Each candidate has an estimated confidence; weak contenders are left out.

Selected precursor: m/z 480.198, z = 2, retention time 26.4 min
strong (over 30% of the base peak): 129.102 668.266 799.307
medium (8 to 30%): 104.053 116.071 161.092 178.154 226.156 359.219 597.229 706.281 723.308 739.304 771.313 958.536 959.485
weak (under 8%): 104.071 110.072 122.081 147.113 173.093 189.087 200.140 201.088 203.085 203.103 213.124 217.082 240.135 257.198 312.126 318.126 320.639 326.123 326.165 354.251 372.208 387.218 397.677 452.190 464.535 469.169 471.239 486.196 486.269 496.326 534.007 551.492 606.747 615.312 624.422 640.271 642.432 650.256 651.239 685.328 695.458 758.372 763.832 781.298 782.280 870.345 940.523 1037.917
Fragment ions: 161.092: y2 +AA | 217.082: b2 +SE | 469.169: b4 +HD | 597.229: b5 +Q | 668.266: b6 +A | 799.307: b7 +M | 870.345: b8 +A | 650.256: b6-H2O | 651.239: b6-NH3 | 326.123: b6-NH3++ | 781.298: b7-H2O | 782.280: b7-NH3 | 189.087: a2 | 640.271: a6 | 771.313: a7 | 203.085: internal AM | 452.190: internal HDQA | 104.053: imm(M) | 110.072: imm(H)
Putative peptide: SEHDQAMAA
Confidence: near certain
Next best: none
Molecular formula: C37H58N12O16S | Calculated monoisotopic mass: 958.3814 Da | Bond coverage: 6 of 8 | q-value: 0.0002 | From protein: Cell division cycle protein 16 homolog (CDC16, Q13042) | Residues: 348-356 | Protein's organism: Homo sapiens | Measured neutral mass: 958.381 Da | Order taken from the database: S1-E2, H3-D4

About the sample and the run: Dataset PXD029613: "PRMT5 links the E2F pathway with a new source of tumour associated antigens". Origin (species): Homo sapiens. Sample details: strain: HCT116; material: colon cancer cells. Protease: none. MS instrument: Orbitrap Fusion Lumos.